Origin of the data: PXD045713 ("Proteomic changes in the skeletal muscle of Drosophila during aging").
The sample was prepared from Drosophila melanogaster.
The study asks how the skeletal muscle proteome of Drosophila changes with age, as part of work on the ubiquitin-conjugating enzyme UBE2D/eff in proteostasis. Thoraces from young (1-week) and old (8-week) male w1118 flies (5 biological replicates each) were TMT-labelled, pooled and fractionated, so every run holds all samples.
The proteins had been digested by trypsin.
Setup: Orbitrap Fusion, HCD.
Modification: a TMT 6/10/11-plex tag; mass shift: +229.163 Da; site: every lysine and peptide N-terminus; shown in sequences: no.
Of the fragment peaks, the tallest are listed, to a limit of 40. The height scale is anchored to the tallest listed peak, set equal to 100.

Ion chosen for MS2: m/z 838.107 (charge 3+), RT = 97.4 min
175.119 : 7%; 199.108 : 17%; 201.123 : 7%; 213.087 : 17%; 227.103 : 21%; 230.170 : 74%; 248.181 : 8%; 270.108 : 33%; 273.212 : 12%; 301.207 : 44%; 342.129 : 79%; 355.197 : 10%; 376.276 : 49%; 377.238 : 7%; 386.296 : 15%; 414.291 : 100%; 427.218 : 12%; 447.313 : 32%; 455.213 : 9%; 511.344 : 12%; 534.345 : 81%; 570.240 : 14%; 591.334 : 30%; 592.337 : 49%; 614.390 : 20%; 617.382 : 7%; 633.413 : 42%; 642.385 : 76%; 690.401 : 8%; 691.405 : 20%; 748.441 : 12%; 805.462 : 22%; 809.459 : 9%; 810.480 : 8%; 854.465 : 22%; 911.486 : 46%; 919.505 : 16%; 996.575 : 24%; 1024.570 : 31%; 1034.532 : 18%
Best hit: ALPMPDGLPEDIDNGDVSAK, 99%
Mods: only the fixed ones
Calculated monoisotopic mass: 2511.2933 Da
Matched intensity: 84%
Cleavages seen: 15 of 19
Protein: Eukaryotic translation elongation factor 2 (eEF2, P13060)
Residues: 592-611
Species: Drosophila melanogaster
Interpreted peaks:
- 414.291: b2
- 534.345: y3
- 342.129: internal-PED
- 642.385: b4
- 230.170: cleaved tag
- 376.276: y1
- 911.486: b7
- 301.207: b1
- 633.413: y4
- 270.108: internal-PDG
- 447.313: y2
- 1024.570: b8
- 996.575: a8
- 854.465: b6
- 805.462: y6
- 227.103: internal-PE
- 614.390: a4
- 1034.532: y8
- 199.108: internal-PE-CO
- 213.087: internal-PD
- 919.505: y7
- 386.296: a2
- 570.240: internal-PEDID
- 511.344: b3
- 273.212: a1
- 748.441: y5
- 455.213: internal-LPED